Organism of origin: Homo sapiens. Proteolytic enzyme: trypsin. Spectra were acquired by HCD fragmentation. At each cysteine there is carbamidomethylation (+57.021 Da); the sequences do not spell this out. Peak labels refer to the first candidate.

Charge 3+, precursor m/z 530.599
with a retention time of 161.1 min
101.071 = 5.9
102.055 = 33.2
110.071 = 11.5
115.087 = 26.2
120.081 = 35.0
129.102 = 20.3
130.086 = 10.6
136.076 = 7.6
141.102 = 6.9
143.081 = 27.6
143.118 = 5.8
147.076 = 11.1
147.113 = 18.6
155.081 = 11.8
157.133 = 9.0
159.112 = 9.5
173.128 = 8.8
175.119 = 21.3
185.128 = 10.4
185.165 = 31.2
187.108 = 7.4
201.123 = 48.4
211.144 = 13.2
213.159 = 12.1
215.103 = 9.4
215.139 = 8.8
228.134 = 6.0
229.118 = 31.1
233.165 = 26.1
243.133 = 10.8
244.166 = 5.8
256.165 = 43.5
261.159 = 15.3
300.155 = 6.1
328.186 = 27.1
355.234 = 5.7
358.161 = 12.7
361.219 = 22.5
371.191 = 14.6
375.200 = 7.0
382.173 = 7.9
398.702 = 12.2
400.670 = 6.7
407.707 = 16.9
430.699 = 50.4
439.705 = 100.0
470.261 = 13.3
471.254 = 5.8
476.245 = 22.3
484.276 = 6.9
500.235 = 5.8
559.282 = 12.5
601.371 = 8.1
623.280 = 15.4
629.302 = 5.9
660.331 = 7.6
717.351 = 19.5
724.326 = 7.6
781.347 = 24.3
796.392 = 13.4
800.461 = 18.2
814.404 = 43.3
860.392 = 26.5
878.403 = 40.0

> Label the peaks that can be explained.
m/z 175.119: y(1) +R
m/z 361.219: y(3) +SV
m/z 476.245: y(4) +D
m/z 623.280: y(5) +M(ox)
m/z 724.326: y(6) +T
m/z 781.347: y(7) +G
m/z 878.403: y(8) +P
m/z 439.705: y(8)^2
m/z 143.081: b(2) +AA
m/z 256.165: b(3) +L
m/z 355.234: b(4) +V
m/z 470.261: b(5) +D
m/z 559.282: y(5)-CH4SO
m/z 660.331: y(6)-CH4SO
m/z 717.351: y(7)-CH4SO
m/z 382.173: y(7)-H2O^2
m/z 814.404: y(8)-CH4SO
m/z 860.392: y(8)-H2O
m/z 407.707: y(8)-CH4SO^2
m/z 430.699: y(8)-H2O^2
m/z 115.087: a(2)
m/z 328.186: internal LVD
m/z 358.161: internal DLE
m/z 102.055: E immonium

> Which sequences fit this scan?
AALVDLEPGTM(ox)DSVR [0.99]

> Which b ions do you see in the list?
b2, b3, b4 and b5.

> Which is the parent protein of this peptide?
Tubulin beta-6 chain (TUBB6, Q9BUF5), residues 63 to 77.